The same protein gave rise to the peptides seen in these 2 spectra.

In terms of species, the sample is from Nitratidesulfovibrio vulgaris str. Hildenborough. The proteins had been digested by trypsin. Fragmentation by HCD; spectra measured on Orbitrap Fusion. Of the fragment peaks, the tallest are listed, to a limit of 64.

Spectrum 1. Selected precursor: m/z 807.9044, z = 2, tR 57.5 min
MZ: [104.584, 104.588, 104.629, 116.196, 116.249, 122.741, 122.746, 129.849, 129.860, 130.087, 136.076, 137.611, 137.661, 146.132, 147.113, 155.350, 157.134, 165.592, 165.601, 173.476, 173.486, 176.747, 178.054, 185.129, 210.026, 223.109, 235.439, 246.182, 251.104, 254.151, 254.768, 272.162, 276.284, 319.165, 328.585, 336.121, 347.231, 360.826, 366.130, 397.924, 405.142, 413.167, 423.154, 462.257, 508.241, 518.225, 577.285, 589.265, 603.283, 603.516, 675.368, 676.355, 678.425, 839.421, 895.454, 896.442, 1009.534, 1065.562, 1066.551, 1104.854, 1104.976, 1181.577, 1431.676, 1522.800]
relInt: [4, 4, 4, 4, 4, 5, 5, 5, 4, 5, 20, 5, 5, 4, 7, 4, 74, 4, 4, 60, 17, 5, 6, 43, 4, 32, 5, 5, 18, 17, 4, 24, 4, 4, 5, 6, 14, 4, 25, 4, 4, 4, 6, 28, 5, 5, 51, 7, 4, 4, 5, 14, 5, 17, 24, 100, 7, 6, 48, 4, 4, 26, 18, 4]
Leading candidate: AISYDGIGYVNDTVK, probability 99%
Peaks accounted for:
157.134 → a2
185.129 → b2
462.257 → y4
366.130 → int. SYD
272.162 → b3
895.454 → y8
136.076 → immonium Y
254.151 → b3-H2O
347.231 → y3
147.113 → y1
589.265 → b6-H2O
336.121 → int. YDG
1065.562 → y10
423.154 → int. SYDG
130.087 → y1-NH3
246.182 → y2
675.368 → y6

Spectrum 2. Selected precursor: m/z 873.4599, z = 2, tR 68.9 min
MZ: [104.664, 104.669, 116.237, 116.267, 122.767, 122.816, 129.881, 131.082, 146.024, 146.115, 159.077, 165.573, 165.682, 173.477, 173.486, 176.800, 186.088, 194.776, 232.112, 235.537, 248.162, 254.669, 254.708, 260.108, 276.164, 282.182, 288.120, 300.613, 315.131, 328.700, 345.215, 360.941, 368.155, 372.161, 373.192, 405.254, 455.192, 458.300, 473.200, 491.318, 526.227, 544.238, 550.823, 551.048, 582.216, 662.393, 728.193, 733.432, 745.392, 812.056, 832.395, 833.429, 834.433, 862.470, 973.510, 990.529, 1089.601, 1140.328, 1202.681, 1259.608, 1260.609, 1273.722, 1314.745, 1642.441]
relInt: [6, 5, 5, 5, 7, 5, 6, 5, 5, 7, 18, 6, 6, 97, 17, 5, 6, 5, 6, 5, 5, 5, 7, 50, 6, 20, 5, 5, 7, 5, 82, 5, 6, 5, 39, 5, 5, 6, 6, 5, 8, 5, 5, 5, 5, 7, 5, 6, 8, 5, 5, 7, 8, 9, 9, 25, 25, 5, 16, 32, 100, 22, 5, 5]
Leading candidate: SAEGQALVQEAGFIPTK, probability 99%
Peaks accounted for:
345.215 → y3
1089.601 → y10
990.529 → y9
1273.722 → y12
159.077 → b2
1202.681 → y11
973.510 → y9-NH3
862.470 → y8
526.227 → b6-H2O
662.393 → y6
315.131 → int. EGQ
733.432 → y7
473.200 → b5
458.300 → y4
248.162 → y2
544.238 → b6
455.192 → b5-H2O
288.120 → b3
131.082 → a2

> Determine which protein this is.
Phosphate-binding protein (pstS, Q728X5).

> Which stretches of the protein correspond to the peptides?
AISYDGIGYVNDTVK (194-208), SAEGQALVQEAGFIPTK (254-270).

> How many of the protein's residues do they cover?
32/270 residues (12%).